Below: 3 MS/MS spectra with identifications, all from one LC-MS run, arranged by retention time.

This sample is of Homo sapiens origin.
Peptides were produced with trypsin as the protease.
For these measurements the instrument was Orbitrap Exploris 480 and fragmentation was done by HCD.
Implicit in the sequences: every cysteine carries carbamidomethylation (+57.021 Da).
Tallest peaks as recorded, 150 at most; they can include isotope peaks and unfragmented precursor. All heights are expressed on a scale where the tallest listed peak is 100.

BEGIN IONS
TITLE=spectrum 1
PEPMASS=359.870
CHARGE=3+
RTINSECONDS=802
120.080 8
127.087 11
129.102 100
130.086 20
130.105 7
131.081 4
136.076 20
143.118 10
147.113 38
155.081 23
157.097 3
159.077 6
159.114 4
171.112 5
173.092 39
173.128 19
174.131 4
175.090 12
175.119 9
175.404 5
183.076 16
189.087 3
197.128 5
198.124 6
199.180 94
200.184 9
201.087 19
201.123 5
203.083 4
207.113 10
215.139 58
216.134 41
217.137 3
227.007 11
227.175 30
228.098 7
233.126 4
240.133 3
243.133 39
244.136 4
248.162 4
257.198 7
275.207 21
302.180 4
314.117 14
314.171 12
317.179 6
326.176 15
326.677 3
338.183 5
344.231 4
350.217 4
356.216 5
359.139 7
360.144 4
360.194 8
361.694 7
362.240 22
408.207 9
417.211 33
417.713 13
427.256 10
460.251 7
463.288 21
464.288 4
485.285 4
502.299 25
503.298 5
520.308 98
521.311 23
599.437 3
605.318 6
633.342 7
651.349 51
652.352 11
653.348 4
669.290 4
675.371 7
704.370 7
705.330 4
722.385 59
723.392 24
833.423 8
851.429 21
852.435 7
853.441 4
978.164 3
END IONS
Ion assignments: 147.113 = y1 +K, 275.207 = y2 +K, 362.240 = y3 +S, 463.288 = y4 +T, 520.308 = y5 +G, 651.349 = y6 +M, 326.176 = y6^2+, 722.385 = y7 +A, 361.694 = y7^2+, 851.429 = y8 +E, 227.175 = b2 +LL, 356.216 = b3 +E, 427.256 = b4 +A, 129.102 = y1-H2O, 130.086 = y1-NH3, 257.198 = y2-H2O, 344.231 = y3-H2O, 502.299 = y5-H2O, 633.342 = y6-H2O, 704.370 = y7-H2O, 833.423 = y8-H2O, 417.211 = y8-H2O^2+, 199.180 = a2, 131.081 = internal-GT-CO, 159.077 = internal-GT, 173.092 = internal-EA-CO, 175.090 = internal-AM-CO, 183.076 = internal-EA-H2O, 189.087 = internal-TS, 198.124 = internal-SK-H2O, 201.087 = internal-EA, 203.083 = internal-AM, 215.139 = internal-LE-CO, 216.134 = internal-SK, 243.133 = internal-LE, 314.171 = internal-LEA, 317.179 = internal-TSK, 130.105 = y1-H2O M+1, 200.184 = a2 M+1, 217.137 = internal-SK M+1, 244.136 = internal-LE M+1, 326.677 = y6^2+ M+1, 417.713 = y8-H2O^2+ M+1, 464.288 = y4 M+1, 503.298 = y5-H2O M+1, 521.311 = y5 M+1, 652.352 = y6 M+1, 723.392 = y7 M+1, 852.435 = y8 M+1, 853.441 = y8 M+2
Leading candidate: LLEAMGTSKK
Probability: 99%
PTMs: none
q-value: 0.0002
Measured neutral mass: 1076.588 Da
Order taken from the database: none

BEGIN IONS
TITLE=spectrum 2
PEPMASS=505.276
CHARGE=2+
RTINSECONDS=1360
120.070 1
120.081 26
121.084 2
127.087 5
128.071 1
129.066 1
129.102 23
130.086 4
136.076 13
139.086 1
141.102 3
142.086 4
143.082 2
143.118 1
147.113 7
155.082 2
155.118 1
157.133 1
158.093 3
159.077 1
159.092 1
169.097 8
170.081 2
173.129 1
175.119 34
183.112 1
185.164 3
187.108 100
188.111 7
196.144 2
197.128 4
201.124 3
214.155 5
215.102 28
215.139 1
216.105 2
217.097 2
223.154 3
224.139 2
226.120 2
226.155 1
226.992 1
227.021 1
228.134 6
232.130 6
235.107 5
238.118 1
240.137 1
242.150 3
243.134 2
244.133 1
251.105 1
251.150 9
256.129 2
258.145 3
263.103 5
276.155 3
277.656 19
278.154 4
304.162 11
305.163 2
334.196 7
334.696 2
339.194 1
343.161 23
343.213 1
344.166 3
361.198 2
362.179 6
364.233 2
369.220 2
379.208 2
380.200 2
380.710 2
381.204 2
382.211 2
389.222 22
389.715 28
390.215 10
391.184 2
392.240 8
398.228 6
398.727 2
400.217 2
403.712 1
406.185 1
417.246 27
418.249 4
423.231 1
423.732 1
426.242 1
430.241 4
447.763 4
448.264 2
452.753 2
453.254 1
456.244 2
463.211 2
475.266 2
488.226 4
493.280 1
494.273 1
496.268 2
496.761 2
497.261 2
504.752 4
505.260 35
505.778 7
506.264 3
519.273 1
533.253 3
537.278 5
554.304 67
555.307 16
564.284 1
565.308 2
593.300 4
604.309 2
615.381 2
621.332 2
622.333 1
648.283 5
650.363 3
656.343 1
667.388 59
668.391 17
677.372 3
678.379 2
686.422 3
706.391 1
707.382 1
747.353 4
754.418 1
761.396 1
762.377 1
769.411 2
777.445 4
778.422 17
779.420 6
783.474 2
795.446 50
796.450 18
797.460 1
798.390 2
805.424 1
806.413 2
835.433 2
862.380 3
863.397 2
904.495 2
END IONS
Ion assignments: 175.119 = y1 +R, 304.162 = y2 +E, 417.246 = y3 +L, 554.304 = y4 +H, 277.656 = y4^2+, 667.388 = y5 +L, 334.196 = y5^2+, 795.446 = y6 +Q, 398.228 = y6^2+, 447.763 = y7^2+ +V, 215.102 = b2 +DV, 343.161 = b3 +Q, 456.244 = b4 +L, 593.300 = b5 +H, 706.391 = b6 +L, 835.433 = b7 +E, 158.093 = y1-NH3, 400.217 = y3-NH3, 537.278 = y4-NH3, 650.363 = y5-NH3, 778.422 = y6-NH3, 389.222 = y6-H2O^2+, 389.715 = y6-NH3^2+, 187.108 = a2, 565.308 = a5, 496.268 = parent-H2O^2+, 496.761 = parent-NH3^2+, 214.155 = internal-QL-CO, 215.139 = internal-LE-CO, 223.154 = internal-LH-CO, 228.134 = internal-VQ, 242.150 = internal-QL, 243.134 = internal-LE, 251.150 = internal-LH, 364.233 = internal-LHL, 379.208 = internal-QLH, 493.280 = internal-LHLE, 188.111 = a2 M+1, 216.105 = b2 M+1, 278.154 = y4^2+ M+1, 305.163 = y2 M+1, 334.696 = y5^2+ M+1, 344.166 = b3 M+1, 390.215 = y6-NH3^2+ M+1, 398.727 = y6^2+ M+1, 418.249 = y3 M+1, 448.264 = y7^2+ M+1, 497.261 = parent-NH3^2+ M+1, 555.307 = y4 M+1, 668.391 = y5 M+1, 779.420 = y6-NH3 M+1, 796.450 = y6 M+1, 797.460 = y6 M+2
Leading candidate: DVQLHLER
Probability: 99%
PTMs: none
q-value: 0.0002
Measured neutral mass: 1008.537 Da
Order taken from the database: none

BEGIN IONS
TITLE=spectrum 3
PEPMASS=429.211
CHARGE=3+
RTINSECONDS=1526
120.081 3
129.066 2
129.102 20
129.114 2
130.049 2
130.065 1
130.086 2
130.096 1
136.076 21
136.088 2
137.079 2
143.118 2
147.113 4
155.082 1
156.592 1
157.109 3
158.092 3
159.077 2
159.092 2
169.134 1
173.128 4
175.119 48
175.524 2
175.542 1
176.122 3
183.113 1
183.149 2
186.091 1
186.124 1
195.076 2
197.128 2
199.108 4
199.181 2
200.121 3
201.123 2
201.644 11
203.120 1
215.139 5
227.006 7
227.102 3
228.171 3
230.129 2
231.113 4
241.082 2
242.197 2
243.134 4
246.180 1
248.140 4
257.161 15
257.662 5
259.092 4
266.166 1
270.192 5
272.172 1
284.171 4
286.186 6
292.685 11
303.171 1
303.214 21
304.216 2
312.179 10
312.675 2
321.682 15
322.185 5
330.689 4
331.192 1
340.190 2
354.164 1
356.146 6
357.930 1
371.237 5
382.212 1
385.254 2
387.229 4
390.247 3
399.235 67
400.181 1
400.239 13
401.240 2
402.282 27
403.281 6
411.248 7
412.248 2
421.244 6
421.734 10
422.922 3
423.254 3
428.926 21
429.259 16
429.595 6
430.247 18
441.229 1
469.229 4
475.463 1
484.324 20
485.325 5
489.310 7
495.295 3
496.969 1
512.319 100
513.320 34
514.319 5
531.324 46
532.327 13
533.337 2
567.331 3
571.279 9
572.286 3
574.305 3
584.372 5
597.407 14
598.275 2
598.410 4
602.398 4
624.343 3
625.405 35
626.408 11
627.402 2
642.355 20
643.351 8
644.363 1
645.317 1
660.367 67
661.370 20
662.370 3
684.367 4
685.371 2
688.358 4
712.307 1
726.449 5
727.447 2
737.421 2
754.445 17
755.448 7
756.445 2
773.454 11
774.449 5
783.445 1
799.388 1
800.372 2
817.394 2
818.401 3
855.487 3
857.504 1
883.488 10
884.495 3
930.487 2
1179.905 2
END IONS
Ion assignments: 175.119 = y1 +R, 371.237 = y3 +PV, 186.124 = y3^2+, 817.394 = y8, 930.487 = y9 +L, 259.092 = b2 +EE, 356.146 = b3 +P, 469.229 = b4 +L, 157.109 = y1-H2O, 158.092 = y1-NH3, 257.161 = y2-NH3, 799.388 = y8-H2O, 800.372 = y8-NH3, 241.082 = b2-H2O, 129.114 = R immonium, 176.122 = y1 M+1
Leading candidate: EEPLGSGMNPVR
Probability: 90%
PTMs: none
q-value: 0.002
Measured neutral mass: 1284.611 Da
Order taken from the database: G5-N9, P10-V11